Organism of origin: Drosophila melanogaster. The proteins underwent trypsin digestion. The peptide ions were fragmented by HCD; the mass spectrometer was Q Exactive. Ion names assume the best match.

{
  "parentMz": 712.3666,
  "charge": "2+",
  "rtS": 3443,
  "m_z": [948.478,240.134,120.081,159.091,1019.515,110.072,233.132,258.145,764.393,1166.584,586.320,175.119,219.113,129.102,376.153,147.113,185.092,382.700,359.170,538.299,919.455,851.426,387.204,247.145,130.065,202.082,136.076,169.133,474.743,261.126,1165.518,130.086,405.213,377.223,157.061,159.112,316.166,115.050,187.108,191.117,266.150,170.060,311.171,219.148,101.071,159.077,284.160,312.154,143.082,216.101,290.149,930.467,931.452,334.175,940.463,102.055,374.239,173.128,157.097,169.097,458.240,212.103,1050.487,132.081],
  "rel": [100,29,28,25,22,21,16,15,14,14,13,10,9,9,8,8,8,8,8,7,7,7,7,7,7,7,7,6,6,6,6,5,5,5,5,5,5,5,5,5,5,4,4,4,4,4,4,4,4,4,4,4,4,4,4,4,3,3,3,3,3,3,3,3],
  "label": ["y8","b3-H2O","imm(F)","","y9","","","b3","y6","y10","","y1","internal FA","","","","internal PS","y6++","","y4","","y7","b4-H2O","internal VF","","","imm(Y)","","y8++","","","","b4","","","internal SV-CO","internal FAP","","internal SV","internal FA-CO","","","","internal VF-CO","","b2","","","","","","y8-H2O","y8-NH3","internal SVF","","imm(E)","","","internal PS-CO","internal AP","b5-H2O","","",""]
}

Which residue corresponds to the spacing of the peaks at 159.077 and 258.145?
Difference 99.068, in line with valine (V) (residue mass 99.068).

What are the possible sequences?
ASVFAPSPETYVR, 99%

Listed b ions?
b2, b3 and b4.